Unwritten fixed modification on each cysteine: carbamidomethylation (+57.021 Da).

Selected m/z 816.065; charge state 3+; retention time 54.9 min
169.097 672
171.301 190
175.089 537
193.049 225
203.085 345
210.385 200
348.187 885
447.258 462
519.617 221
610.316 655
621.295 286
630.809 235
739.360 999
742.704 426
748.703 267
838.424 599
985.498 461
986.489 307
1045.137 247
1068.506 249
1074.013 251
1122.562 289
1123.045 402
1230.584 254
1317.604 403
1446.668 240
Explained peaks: y7 = 739.360; y4 = 348.187; internal-AP = 169.097; y6 = 610.316; y8 = 838.424; a2 = 175.089; y5 = 447.258; y9 = 985.498; b2 = 203.085; y19-NH3²⁺ = 986.489; y22²⁺ = 1122.562; y22³⁺ = 748.703; y12 = 1230.584; y21²⁺ = 1074.013; y14 = 1446.668
Possible identities:
1. MAPASEATKLESSGTFVEYVGSGK 0.90
Mods: none
Formula: C106H168N26O38S
Theoretical neutral mass: 2445.1734 Da
Protein's organism: Aspergillus brasiliensis
Precursor neutral mass: 2445.173 Da

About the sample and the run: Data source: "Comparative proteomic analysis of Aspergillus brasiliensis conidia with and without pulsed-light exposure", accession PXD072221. The sample originates from Aspergillus brasiliensis CBS 101740. Shotgun proteomics compared Aspergillus brasiliensis conidia exposed to a high-fluence pulsed-light treatment (xenon lamp) with untreated conidia, to assess molecular alterations such as oxidative damage. Four biological replicates per condition, label-free. Recorded for this sample: strain: CBS 101740; material: conidia; treatment: untreated control; dose: 0 J/cm2. Proteins were proteolysed with trypsin. The measurements were made on Q Exactive HF.